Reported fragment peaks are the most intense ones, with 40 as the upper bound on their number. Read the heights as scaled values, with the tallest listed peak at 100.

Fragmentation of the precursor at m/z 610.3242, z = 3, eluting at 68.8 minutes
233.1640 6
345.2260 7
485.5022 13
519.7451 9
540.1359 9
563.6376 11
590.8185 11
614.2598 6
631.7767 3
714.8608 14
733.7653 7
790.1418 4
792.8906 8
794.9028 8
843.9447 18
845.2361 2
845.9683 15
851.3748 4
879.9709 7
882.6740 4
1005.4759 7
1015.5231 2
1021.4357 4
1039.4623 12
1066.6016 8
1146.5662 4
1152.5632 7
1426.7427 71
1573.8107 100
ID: AAIFDNNRDYILIYK
Posterior probability: 60%
Observed mass: 1827.951 Da
Explained peaks:
233.1640 6 n/a
345.2260 7 n/a
485.5022 13 n/a
519.7451 9 n/a
540.1359 9 n/a
563.6376 11 n/a
590.8185 11 y9-NH3++
614.2598 6 n/a
631.7767 3 n/a
714.8608 14 n/a
733.7653 7 n/a
790.1418 4 n/a
792.8906 8 n/a
794.9028 8 n/a
843.9447 18 y13++
845.2361 2 n/a
845.9683 15 n/a
851.3748 4 n/a
879.9709 7 n/a
882.6740 4 n/a
1005.4759 7 n/a
1015.5231 2 n/a
1021.4357 4 n/a
1039.4623 12 n/a
1066.6016 8 y8-NH3+
1146.5662 4 n/a
1152.5632 7 n/a
1426.7427 71 y11+
1573.8107 100 y12+

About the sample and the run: Organism of origin: Flavobacterium johnsoniae. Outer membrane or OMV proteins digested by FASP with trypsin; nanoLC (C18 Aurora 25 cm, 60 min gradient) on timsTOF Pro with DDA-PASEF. Experimental condition: medium: CYE medium. Proteins were cut into peptides with trypsin. MS instrument: timsTOF Pro.